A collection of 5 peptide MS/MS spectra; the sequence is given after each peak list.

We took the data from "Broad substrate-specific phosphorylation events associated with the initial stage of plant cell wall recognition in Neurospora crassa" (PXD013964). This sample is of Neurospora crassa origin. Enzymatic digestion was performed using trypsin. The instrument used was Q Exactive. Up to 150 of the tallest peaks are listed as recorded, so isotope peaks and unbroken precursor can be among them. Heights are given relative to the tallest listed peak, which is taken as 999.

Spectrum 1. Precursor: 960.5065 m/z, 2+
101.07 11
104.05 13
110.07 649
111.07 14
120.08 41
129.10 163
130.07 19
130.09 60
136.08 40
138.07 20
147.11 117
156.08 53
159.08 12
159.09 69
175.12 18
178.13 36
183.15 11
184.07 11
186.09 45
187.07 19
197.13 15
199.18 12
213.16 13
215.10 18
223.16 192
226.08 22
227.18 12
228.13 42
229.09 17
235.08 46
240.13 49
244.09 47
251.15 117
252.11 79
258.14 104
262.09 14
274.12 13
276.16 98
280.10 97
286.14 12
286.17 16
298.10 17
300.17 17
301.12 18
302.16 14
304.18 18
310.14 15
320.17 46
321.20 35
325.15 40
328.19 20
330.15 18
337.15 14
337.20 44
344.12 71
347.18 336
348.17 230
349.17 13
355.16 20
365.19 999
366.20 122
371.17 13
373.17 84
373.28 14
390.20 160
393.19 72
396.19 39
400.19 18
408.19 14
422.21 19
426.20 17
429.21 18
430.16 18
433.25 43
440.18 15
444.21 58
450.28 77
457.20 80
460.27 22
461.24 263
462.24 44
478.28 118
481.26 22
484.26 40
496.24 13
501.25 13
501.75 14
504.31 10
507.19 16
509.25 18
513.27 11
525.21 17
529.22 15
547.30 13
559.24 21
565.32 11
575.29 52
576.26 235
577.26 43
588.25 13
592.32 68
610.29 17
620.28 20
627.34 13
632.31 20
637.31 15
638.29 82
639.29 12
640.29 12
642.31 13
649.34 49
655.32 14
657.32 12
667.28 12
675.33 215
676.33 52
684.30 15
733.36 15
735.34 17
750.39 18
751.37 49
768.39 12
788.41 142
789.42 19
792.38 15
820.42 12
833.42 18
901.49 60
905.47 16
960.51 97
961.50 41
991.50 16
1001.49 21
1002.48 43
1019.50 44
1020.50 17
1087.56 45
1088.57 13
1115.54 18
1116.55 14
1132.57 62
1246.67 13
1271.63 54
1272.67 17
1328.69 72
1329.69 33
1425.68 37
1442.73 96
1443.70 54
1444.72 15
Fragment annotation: 147.11 y1, 276.16 y2, 390.20 y3, 461.24 y4, 576.26 y5, 675.33 y6, 788.41 y7, 901.49 y8, 1328.69 y12, 1442.73 y13, 228.13 b2, 365.19 b3, 478.28 b4, 592.32 b5, 649.34 b6, 833.42 b8, 1019.50 b9, 1132.57 b10, 129.10 y1-H2O, 130.09 y1-NH3, 258.14 y2-H2O, 373.17 y3-NH3, 444.21 y4-NH3, 559.24 y5-NH3, 657.32 y6-H2O, 627.34 y11-H2O^2+, 1425.68 y13-NH3, 347.18 b3-H2O, 348.17 b3-NH3, 460.27 b4-H2O, 575.29 b5-NH3, 632.31 b6-NH3, 1001.49 b9-H2O, 1002.48 b9-NH3, 501.25 b9-H2O^2+, 501.75 b9-NH3^2+, 337.20 a3, 450.28 a4, 186.09 int AN, 187.07 int DA, 199.18 int LI-CO, 213.16 int IV, 215.10 int VD, 223.16 int HI-CO, 226.08 int NE-H2O, 227.18 int LI, 244.09 int NE, 251.15 int HI, 252.11 int NH, 274.12 int SW, 286.14 int VDA, 300.17 int WL, 301.12 int DAN, 328.19 int IVD, 371.17 int PSW, 430.16 int DANE, 484.26 int PSWL, 110.07 imm H, 159.09 imm W, 111.07 imm H isotope, 349.17 b3-NH3 isotope, 366.20 b3 isotope, 462.24 y4 isotope, 577.26 y5 isotope, 676.33 y6 isotope, 789.42 y7 isotope, 1020.50 b9 isotope, 1329.69 y12 isotope
Potential peptides:
#1 LNHINGPSWLIVDANEK | 0.99
Bond coverage: 14 of 16 | Precursor neutral mass: 1918.998 Da

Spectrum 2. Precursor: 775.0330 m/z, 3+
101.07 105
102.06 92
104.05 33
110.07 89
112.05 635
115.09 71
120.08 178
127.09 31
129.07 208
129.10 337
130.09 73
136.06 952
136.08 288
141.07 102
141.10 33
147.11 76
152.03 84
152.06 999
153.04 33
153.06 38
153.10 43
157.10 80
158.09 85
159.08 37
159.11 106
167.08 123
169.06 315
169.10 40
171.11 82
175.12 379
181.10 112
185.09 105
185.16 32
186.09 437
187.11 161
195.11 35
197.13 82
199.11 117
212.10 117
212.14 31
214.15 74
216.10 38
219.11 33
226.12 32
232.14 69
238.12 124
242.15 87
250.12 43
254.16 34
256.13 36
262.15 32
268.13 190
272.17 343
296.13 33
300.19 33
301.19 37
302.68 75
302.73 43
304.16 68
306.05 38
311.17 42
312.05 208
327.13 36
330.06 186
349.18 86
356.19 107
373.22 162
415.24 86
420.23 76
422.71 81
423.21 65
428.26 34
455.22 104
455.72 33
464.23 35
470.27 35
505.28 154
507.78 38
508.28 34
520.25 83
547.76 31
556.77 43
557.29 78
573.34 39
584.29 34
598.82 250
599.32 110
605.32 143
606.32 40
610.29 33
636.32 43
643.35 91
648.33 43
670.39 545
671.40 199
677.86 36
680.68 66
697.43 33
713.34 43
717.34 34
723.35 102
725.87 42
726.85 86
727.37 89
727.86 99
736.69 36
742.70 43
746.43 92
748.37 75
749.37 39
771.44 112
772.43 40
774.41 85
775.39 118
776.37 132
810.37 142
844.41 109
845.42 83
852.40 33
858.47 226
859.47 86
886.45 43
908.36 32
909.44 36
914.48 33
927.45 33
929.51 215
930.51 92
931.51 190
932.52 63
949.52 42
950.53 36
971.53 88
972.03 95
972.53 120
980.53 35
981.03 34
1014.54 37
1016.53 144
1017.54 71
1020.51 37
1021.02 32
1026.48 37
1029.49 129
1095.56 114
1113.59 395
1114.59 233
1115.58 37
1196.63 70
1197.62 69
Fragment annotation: 175.12 y1, 373.22 y3, 573.34 y5, 670.39 y6, 771.44 y7, 858.47 y8, 929.51 y9, 1016.53 y10, 1113.59 y11, 713.34 y19^3+, 186.09 b2, 1029.49 b9, 356.19 y3-NH3, 1196.63 y12-H3PO4, 598.82 y12-H3PO4^2+, 1020.51 y19-H3PO4^2+, 169.06 b2-NH3, 605.32 b6-H3PO4, 931.51 b9-H3PO4, 556.77 b10-H3PO4^2+, 158.09 a2, 238.12 int PSA-H2O, 256.13 int PSA, 101.07 imm Q, 599.32 y12-H3PO4^2+ isotope, 671.40 y6 isotope, 859.47 y8 isotope, 930.51 y9 isotope, 932.52 b9-H3PO4 isotope, 1017.54 y10 isotope, 1114.59 y11 isotope, 1197.62 y12-H3PO4 isotope
Potential peptides:
#1 GQPPRS(ph)PTKT(ph)PSASTPSLPTR | 0.95
Bond coverage: 11 of 20 | Precursor neutral mass: 2322.077 Da

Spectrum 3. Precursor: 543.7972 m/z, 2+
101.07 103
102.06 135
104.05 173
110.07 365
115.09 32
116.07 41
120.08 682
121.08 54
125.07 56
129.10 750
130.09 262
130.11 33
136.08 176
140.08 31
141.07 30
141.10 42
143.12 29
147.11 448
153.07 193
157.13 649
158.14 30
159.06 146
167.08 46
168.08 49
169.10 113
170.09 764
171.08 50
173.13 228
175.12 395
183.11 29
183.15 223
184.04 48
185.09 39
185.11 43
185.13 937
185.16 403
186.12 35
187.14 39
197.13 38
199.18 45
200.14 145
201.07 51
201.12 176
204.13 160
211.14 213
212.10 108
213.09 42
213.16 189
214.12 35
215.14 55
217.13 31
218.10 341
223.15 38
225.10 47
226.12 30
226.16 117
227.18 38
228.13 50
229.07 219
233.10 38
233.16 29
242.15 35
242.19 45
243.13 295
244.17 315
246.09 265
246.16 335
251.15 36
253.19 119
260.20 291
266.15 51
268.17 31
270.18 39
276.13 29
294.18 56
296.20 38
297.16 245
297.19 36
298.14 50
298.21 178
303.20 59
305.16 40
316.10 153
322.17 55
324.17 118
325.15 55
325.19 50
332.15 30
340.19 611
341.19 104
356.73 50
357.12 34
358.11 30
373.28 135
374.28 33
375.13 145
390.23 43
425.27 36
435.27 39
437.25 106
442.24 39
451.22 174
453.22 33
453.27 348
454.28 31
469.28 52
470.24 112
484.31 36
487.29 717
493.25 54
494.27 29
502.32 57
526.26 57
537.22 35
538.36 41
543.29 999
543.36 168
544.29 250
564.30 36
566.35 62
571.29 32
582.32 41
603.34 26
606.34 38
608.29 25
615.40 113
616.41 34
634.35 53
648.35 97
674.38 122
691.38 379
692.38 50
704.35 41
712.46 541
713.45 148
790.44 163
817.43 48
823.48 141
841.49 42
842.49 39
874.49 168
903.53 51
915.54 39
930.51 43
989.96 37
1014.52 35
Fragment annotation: 147.11 y1, 260.20 y2, 373.28 y3, 502.32 y4, 615.40 y5, 712.46 y6, 356.73 y6^2+, 841.49 y7, 246.09 b2, 375.13 b3, 129.10 y1-H2O, 130.09 y1-NH3, 242.19 y2-H2O, 484.31 y4-H2O, 823.48 y7-H2O, 229.07 b2-NH3, 357.12 b3-H2O, 358.11 b3-NH3, 218.10 a2, 102.06 imm E, 104.05 imm M, 130.11 y1-H2O isotope, 616.41 y5 isotope, 842.49 y7 isotope
Potential peptides:
#1 NMEPLEILK | 0.99
Bond coverage: 7 of 8 | Precursor neutral mass: 1085.580 Da

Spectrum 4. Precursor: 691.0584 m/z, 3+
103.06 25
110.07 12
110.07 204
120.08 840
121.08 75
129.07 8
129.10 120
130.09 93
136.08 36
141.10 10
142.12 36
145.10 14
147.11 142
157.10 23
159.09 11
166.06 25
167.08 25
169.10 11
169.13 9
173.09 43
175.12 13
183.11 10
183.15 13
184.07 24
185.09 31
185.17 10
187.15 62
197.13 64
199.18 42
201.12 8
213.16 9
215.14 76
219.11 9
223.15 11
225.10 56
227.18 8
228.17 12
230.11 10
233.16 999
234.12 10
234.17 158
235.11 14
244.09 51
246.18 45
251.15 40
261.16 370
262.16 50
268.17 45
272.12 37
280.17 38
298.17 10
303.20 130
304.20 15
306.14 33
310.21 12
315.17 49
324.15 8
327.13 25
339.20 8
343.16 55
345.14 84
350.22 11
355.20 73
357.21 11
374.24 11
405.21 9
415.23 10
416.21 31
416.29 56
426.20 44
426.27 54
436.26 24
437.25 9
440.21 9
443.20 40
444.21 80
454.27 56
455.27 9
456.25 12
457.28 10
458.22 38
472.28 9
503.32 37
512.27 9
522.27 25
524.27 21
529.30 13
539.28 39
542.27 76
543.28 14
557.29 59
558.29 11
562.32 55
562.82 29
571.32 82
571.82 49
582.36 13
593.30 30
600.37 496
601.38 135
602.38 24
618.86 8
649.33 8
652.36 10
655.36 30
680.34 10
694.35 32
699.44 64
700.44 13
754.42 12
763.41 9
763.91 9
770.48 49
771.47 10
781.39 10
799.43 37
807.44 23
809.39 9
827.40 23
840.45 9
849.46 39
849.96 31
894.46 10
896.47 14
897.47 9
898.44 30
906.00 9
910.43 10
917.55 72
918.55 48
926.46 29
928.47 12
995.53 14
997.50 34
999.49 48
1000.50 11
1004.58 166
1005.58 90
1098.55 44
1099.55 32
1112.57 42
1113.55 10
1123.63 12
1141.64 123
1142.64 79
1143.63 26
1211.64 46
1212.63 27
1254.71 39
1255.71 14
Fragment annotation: 147.11 y1, 246.18 y2, 303.20 y3, 416.29 y4, 503.32 y5, 600.37 y6, 699.44 y7, 350.22 y7^2+, 770.48 y8, 917.55 y9, 1004.58 y10, 1141.64 y11, 571.32 y11^2+, 1254.71 y12, 763.41 y15^2+, 849.46 y17^2+, 906.00 y18^2+, 261.16 b2, 374.24 b3, 129.10 y1-H2O, 130.09 y1-NH3, 228.17 y2-H2O, 582.36 y6-H2O, 1123.63 y11-H2O, 562.32 y11-H2O^2+, 618.86 y12-H2O^2+, 754.42 y15-H2O^2+, 840.45 y17-H2O^2+, 457.28 b4-H2O, 799.43 b8-H2O, 233.16 a2, 129.07 int AG, 145.10 int TA-CO, 157.10 int GV, 167.08 int PS-H2O, 169.13 int VP-CO, 173.09 int TA, 183.11 int SL-H2O, 185.09 int PS, 185.17 int VI-CO, 187.15 int IT-CO, 197.13 int VP, 199.18 int II-CO, 201.12 int SL, 213.16 int VI, 215.14 int IT, 219.11 int FA, 223.15 int IH-CO, 225.10 int HS, 227.18 int II, 230.11 int TAG, 235.11 int SF, 244.09 int AGD, 251.15 int IH, 268.17 int AVP, 272.12 int GDV, 280.17 int PSL-H2O, 298.17 int PSL, 306.14 int SFA, 343.16 int AGDV, 345.14 int TAGD, 355.20 int AVPS, 357.21 int SLGV, 405.21 int SFAV, 415.23 int FAVP, 437.25 int VIHS, 443.20 int HSFA, 454.27 int PSLGV, 110.07 imm H, 120.08 imm F, 121.08 imm F isotope, 234.17 a2 isotope, 262.16 b2 isotope, 304.20 y3 isotope, 455.27 int PSLGV isotope, 562.82 y11-H2O^2+ isotope, 571.82 y11^2+ isotope, 601.38 y6 isotope, 602.38 y6 2nd isotope, 763.91 y15^2+ isotope, 849.96 y17^2+ isotope, 918.55 y9 isotope, 1005.58 y10 isotope, 1142.64 y11 isotope, 1143.63 y11 2nd isotope, 1255.71 y12 isotope
Potential peptides:
#1 FIITAGDVIHSFAVPSLGVK | 0.99
Bond coverage: 15 of 19 | Precursor neutral mass: 2070.153 Da

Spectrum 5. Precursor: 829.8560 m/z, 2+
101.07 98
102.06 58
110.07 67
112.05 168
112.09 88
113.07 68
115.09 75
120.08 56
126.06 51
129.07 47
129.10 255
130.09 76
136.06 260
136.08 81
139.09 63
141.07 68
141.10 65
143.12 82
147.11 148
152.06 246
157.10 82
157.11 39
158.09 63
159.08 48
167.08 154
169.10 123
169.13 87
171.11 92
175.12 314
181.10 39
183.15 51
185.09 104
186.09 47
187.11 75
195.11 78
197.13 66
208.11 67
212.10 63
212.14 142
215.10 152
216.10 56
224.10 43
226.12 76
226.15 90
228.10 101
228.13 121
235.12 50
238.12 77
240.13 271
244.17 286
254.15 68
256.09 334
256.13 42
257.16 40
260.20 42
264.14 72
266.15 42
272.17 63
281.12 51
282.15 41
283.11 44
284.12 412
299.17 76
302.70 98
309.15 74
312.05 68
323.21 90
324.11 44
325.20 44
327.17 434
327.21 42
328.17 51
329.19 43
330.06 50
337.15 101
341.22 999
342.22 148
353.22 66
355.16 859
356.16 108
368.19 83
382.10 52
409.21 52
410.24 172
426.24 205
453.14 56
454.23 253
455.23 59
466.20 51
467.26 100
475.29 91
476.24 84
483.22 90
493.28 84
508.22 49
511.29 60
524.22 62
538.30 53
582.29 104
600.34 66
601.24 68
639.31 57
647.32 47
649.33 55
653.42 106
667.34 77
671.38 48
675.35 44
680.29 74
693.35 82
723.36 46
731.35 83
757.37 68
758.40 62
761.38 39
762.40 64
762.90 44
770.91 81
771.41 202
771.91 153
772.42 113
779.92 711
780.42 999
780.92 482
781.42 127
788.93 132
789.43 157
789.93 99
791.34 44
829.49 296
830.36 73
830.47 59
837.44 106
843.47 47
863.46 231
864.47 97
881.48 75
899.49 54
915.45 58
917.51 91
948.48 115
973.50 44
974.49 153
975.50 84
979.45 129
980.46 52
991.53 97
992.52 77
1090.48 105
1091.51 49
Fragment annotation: 147.11 y1, 244.17 y2, 341.22 y3, 508.22 y4, 979.45 y9, 639.31 y12^2+, 215.10 b2, 382.10 b3, 453.14 b4, 129.10 y1-H2O, 130.09 y1-NH3, 226.15 y2-H2O, 323.21 y3-H2O, 410.24 y4-H3PO4, 511.29 y5-H3PO4, 791.34 y7-H2O, 881.48 y9-H3PO4, 1090.48 y10-NH3, 284.12 b3-H3PO4, 355.16 b4-H3PO4, 454.23 b5-H3PO4, 582.29 b6-H3PO4, 187.11 a2, 299.17 int AVQ, 101.07 imm Q, 102.06 imm E, 342.22 y3 isotope, 356.16 b4-H3PO4 isotope, 455.23 b5-H3PO4 isotope, 980.46 y9 isotope
Potential peptides:
#1 VDS(ph)AVQGLEATS(ph)PPK | 0.95
Bond coverage: 8 of 14 | Precursor neutral mass: 1657.697 Da